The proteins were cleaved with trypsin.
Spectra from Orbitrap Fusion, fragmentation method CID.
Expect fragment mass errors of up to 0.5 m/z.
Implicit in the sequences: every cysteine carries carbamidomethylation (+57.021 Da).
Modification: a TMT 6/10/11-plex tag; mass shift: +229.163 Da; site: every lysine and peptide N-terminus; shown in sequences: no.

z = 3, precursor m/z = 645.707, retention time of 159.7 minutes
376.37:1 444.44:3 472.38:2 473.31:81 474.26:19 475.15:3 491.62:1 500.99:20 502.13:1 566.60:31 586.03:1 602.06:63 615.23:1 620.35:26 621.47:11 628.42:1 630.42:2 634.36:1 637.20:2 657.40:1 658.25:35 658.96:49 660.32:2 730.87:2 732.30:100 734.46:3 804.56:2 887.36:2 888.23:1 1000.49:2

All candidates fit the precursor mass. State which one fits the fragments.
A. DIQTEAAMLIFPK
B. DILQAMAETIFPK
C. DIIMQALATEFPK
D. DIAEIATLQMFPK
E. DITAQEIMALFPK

Pick E, DITAQEIMALFPK. Matched b and y fragment ions: 5 for A, 3 for B, 3 for C, 4 for D and 7 for E.

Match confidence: 0.99
Fragment ions: 473.31: y2+, 620.35: y3+, 804.56: y5+, 887.36: b6+, 444.44: b6++, 1000.49: b7+, 500.99: b7++, 566.60: b8++, 602.06: b9++, 658.25: b10++, 732.30: b11++, 474.26: y2+ isotope, 621.47: y3+ isotope, 888.23: b6+ isotope